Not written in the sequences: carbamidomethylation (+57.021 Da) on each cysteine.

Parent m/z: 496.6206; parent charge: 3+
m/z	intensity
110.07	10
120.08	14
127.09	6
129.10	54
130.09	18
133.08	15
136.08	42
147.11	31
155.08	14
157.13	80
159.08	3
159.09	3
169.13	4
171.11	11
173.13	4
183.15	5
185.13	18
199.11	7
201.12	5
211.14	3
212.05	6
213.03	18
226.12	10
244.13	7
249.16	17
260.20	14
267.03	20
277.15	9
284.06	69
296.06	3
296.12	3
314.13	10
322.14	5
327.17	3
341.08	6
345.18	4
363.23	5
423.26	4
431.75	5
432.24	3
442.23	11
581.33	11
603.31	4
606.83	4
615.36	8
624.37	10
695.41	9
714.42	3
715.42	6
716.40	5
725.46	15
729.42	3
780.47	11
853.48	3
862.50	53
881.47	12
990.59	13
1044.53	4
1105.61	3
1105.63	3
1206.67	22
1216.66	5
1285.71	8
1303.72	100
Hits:
* ALPTDKPLASAYLK (prob. 99%)
Modified residues: none; Elemental formula: C69H114N16O20; Calculated mass: 1486.8395 Da; Error: +0.3 ppm; Explained intensity: 64%; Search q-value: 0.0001; Precursor neutral mass: 1486.840 Da; Stretches of unproven order: A1-L2, P7-A9, S10-A11
Peak labels: {"129.10": "y1-18", "130.09": "y1-17", "136.08": "imm. Y", "147.11": "y1", "157.13": "a2", "159.08": "int AS", "171.11": "int PT-28", "183.15": "int LP-28", "185.13": "b2", "199.11": "int PT", "211.14": "int LP", "244.13": "int DK", "249.16": "int YL-28", "260.20": "y2", "277.15": "int YL", "296.12": "int PTD-18", "314.13": "int PTD", "322.14": "int SAY", "327.17": "int TDK-18", "345.18": "int TDK", "423.26": "y3", "431.75": "y8^2", "442.23": "int PTDK", "581.33": "y5", "603.31": "int PLASAY", "862.50": "y8", "990.59": "y9", "1105.63": "y10", "1206.67": "y11", "1285.71": "y12-18", "1303.72": "y12"}

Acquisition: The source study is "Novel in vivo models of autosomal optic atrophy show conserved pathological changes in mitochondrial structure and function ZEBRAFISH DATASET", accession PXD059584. Organism of origin: Danio rerio. Conditions of this sample: material: larval heads. Proteins were cut into peptides with trypsin. Data were collected on Q Exactive. These are deconvoluted peaks, so an ion of higher charge, the precursor included, can appear at its 1+ m/z.